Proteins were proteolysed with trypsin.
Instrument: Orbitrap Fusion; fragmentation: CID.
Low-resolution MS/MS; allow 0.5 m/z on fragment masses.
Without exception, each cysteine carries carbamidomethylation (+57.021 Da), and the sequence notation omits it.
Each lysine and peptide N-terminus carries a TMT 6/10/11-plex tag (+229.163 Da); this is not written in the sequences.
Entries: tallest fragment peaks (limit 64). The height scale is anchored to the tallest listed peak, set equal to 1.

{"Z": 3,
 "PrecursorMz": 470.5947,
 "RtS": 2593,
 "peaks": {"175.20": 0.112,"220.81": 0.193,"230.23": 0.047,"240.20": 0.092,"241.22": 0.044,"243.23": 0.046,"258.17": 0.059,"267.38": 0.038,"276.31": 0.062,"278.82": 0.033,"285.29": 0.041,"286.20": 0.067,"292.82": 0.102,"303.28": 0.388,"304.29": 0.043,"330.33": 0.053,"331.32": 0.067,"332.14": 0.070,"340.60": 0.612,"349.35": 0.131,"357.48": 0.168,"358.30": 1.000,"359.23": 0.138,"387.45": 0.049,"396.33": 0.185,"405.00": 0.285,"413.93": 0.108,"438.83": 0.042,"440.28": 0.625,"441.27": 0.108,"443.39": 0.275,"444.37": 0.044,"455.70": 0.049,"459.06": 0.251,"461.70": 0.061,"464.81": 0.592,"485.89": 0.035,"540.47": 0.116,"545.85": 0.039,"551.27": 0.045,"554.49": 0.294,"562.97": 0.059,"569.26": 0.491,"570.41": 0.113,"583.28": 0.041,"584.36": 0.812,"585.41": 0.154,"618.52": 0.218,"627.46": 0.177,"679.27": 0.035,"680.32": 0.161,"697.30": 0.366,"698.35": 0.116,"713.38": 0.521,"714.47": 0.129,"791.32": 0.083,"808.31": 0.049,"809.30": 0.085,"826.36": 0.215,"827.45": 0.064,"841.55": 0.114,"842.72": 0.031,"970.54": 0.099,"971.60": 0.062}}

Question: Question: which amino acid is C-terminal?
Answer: Arginine (R).

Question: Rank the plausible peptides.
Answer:
* QLLEQEHQR	almost certain

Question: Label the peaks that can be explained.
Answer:
175.20 → y1
220.81 → y3^2
286.20 → y2-17
292.82 → b3^2
303.28 → y2
349.35 → y5^2
357.48 → b4^2
358.30 → b1
359.23 → b1 M+1
413.93 → y6^2
440.28 → y3
441.27 → y3 M+1
443.39 → a2
464.81 → p-18^3
485.89 → b6^2
551.27 → y4-18
554.49 → b7^2
569.26 → y4
570.41 → y4 M+1
584.36 → b3
585.41 → b3 M+1
618.52 → b8^2
679.27 → y5-18
680.32 → y5-17
697.30 → y5
698.35 → y5 M+1
713.38 → b4
714.47 → b4 M+1
808.31 → y6-18
809.30 → y6-17
826.36 → y6
827.45 → y6 M+1
841.55 → b5
842.72 → b5 M+1
970.54 → b6
971.60 → b6 M+1

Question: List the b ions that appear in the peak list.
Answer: b1, b3, b4, b5, b6, b7 and b8.

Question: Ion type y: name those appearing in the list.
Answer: y1, y2, y3, y4, y5 and y6.

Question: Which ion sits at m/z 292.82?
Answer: For m/z 292.82, the assignment is b3^2: the first 3 residues (QLL), charge 2+.

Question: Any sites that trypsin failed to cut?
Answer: Missed sites: 0.